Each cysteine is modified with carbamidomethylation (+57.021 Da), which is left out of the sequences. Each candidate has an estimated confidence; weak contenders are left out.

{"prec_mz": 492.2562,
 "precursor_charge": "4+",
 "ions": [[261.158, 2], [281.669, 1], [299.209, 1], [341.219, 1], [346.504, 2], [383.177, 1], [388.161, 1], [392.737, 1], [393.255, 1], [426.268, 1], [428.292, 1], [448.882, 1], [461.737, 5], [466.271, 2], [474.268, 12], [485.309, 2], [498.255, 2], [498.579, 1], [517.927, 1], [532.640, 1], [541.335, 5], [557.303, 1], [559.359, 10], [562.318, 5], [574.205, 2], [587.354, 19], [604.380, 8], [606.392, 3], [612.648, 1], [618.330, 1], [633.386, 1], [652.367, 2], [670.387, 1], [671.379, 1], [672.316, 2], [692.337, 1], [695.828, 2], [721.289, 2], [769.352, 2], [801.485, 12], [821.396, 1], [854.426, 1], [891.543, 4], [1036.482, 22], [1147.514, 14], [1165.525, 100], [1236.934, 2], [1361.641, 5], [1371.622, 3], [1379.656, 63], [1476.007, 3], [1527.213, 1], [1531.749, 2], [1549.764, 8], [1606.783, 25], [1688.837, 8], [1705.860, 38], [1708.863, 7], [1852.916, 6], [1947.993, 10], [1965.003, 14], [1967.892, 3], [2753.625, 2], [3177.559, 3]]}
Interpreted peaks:
- y4, 562.318
- y4^2+, 281.669
- y8, 1036.482
- y9, 1165.525
- y10, 1379.656
- y11^3+, 498.255
- y12, 1549.764
- y13, 1606.783
- y14, 1705.860
- y15, 1852.916
- b2, 261.158
- b5, 474.268
- b6, 587.354
- b7, 801.485
- y9-H2O, 1147.514
- y10-H2O, 1361.641
- y12-H2O, 1531.749
- y14-NH3, 1688.837
- b7-NH3^2+, 392.737
- a6, 559.359
First choice: LFVGGIK(hib)EDTEEHHLR
Certainty: weak, 55%
Next best: IFVGGIK(hib)EDTEEHHLR [very weak, 35%]
Measured neutral mass: 1964.996 Da

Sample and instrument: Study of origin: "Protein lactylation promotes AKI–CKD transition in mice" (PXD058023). This sample is of Mus musculus origin. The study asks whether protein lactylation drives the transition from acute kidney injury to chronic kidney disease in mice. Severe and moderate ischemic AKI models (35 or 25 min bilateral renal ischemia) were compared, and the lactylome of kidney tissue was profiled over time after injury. Experimental condition: material: kidney. The proteins were cleaved with trypsin. Measured on timsTOF Pro. Where isotope peaks gave a fragment's charge, it was converted to its singly charged m/z.